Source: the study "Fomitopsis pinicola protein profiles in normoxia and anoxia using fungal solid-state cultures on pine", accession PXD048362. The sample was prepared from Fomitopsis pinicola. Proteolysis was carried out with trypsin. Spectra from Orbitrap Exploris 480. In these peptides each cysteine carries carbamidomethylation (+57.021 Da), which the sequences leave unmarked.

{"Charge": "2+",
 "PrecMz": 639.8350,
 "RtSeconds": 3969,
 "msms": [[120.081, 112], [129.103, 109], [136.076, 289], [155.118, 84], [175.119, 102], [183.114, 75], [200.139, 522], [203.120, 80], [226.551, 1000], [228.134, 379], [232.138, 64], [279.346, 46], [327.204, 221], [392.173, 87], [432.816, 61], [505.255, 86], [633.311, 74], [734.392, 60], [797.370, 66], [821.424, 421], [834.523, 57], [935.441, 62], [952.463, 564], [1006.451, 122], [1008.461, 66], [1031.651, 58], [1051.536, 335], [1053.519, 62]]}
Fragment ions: 120.081 imm F, 175.119 y1, 200.139 a2, 228.134 b2, 232.138 y2, 327.204 b3, 734.392 y6, 821.424 y7, 935.441 y8-NH3, 952.463 y8, 1051.536 y9
Proposed peptides:
- NLVMSFNQIGR | 99%
Mass error: +0.3 ppm
Share of listed intensity explained: 54%
Precursor neutral mass: 1277.655 Da
Residues the ladder does not order: N1-L2, F6-I9
Probable co-eluting peptide: AYREEIDELYQLGCR/3 at m/z 638.97, with 392.173 y3, 505.255 y4, 633.311 y5, 1006.451 b8